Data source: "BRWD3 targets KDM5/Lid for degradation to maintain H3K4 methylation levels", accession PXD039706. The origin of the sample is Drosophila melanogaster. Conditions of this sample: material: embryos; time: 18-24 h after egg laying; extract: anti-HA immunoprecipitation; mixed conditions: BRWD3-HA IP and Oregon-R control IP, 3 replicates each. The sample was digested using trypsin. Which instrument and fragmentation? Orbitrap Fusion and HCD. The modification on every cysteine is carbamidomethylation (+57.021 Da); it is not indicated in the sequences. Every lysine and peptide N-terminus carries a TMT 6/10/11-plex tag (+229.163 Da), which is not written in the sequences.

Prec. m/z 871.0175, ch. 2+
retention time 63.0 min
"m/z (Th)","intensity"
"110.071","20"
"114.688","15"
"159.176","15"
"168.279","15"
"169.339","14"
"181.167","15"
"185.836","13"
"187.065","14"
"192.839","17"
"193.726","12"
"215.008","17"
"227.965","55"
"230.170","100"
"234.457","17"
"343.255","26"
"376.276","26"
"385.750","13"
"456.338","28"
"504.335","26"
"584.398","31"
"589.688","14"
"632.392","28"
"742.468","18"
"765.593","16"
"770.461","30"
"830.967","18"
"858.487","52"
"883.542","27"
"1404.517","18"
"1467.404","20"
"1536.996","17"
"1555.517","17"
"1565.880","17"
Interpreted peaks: 376.276 is y1 +K, 504.335 is y2 +Q, 632.392 is y4 +GA, 858.487 is y6 +PE, 343.255 is b1 +I, 456.338 is b2 +L, 584.398 is b3 +Q, 770.461 is b5 +GE, 883.542 is b6 +L, 742.468 is a5, 230.170 is intact tag
Suggested sequence: ILQGELPEGAQK
Estimated confidence: almost certain, 99%
PTMs: only the fixed ones
Chemical formula: C72[13C]8H135N17[15N]2O23
Precursor error: +1.0 ppm
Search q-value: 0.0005
From protein: Muscle-specific protein 300 kDa (Msp300, M9MRD1)
Position in protein: 5620-5631
Order taken from the database: G4-E5, P7-E8, G9-A10